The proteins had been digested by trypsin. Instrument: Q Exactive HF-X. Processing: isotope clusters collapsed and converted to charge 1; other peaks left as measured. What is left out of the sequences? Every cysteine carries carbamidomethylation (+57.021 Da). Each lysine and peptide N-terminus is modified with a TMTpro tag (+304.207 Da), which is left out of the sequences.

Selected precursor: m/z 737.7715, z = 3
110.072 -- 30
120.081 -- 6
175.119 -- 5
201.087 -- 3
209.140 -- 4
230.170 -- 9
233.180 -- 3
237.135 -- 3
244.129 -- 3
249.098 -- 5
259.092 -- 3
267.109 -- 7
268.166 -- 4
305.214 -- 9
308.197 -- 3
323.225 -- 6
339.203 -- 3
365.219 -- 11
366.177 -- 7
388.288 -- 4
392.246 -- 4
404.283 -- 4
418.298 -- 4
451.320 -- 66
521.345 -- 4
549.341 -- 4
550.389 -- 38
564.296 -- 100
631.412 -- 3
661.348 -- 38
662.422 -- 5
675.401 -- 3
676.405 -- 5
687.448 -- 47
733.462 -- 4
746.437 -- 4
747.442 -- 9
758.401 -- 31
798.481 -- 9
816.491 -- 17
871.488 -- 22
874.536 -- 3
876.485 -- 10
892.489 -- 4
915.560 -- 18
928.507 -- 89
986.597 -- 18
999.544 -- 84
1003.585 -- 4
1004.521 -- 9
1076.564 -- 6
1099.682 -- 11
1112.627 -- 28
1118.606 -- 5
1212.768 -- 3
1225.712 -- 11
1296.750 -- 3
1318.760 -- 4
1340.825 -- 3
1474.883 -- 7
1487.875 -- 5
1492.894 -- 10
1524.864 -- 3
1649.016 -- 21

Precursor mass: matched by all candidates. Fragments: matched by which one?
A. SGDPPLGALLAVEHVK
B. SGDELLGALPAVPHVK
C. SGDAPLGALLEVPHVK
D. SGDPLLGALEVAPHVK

The answer is A.

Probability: 99%
What each peak is: imm H 110.072, HV-CO internal 209.140, HV internal 237.135, EH-H2O internal 249.098, EH internal 267.109, PLG internal 268.166, intact tag 305.214, PPL internal 308.197, PLGA internal 339.203, PPLG internal 365.219, VEH internal 366.177, b1 392.246, y1 451.320, PPLGAL internal 549.341, y2 550.389, b3 564.296, b4 661.348, y3 687.448, b5 758.401, y4-H2O 798.481, y4 816.491, b6 871.488, y5 915.560, b7 928.507, y6 986.597, b8 999.544, y7 1099.682, b9 1112.627, y8 1212.768, b10 1225.712, b11 1296.750, y10 1340.825, b13 1524.864